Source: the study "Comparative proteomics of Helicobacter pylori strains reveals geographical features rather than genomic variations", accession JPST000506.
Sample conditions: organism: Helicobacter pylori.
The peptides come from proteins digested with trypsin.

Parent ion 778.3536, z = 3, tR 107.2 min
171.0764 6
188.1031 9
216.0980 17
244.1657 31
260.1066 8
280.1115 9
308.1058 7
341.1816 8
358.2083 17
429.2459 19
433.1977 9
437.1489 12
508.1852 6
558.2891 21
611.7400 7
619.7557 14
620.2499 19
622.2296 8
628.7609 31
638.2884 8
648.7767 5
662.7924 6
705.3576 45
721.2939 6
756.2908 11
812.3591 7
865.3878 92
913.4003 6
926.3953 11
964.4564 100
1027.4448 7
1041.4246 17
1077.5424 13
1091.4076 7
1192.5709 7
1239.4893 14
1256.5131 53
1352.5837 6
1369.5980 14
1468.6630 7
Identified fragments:
mz,ion
188.1031,a2
216.0980,b2
244.1657,y2
260.1066,VC(+57.02) internal
280.1115,C(+57.02)F-CO internal
308.1058,C(+57.02)F internal
341.1816,y3-NH3
358.2083,y3
429.2459,y4
433.1977,y7++
437.1489,C(+57.02)FE internal
508.1852,C(+57.02)FEA internal
558.2891,y5
619.7557,b12-H2O++
620.2499,b12-NH3++
628.7609,b12++
638.2884,b6
705.3576,y6
812.3591,b8
865.3878,y7
913.4003,b9
964.4564,y8
1027.4448,b10
1077.5424,y9
1192.5709,y10
1239.4893,b12-NH3
1256.5131,b12
1352.5837,b13-NH3
1369.5980,b13
1468.6630,b14
Suggested sequence: NTDGIHSSTNNDIVC(+57.02)FEANPK
Probability: 98%
Other contenders: nothing close
Formula: C96H149N29O37S
Share of listed intensity explained: 88%
Bond coverage: 14 of 20
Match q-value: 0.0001
Order not shown by the fragments: N1-T2, D3-H6, P20-K21